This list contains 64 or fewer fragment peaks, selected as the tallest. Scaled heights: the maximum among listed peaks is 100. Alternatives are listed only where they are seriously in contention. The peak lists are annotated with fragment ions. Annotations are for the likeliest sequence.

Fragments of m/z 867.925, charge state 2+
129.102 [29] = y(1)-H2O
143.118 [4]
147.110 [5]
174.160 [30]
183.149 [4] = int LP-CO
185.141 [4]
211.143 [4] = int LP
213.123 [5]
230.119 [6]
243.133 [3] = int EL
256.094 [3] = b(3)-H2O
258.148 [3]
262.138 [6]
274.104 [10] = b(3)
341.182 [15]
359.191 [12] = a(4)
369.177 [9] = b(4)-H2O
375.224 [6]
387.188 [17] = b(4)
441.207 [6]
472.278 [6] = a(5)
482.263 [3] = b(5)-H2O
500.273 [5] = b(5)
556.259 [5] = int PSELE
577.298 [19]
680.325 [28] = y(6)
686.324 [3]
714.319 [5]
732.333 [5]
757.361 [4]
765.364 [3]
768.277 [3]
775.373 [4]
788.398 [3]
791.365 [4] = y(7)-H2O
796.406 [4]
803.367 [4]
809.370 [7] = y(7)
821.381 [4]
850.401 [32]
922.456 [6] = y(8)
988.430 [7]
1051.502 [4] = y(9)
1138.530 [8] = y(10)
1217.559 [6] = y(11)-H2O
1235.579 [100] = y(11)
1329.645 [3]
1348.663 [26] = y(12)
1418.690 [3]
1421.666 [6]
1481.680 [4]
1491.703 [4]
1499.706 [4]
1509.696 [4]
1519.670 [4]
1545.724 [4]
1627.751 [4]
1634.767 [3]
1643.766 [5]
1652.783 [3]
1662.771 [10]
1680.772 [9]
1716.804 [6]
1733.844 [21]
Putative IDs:
1. ESGILPSELEPYGDTK [firm, 98%]
PTMs: none
Calculated mass: 1733.8360 Da
Cleavages seen: 8 of 15
Observed mass: 1733.835 Da
Residues whose order the peaks leave open: E1-G3, P11-K16

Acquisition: Digestion protease: trypsin.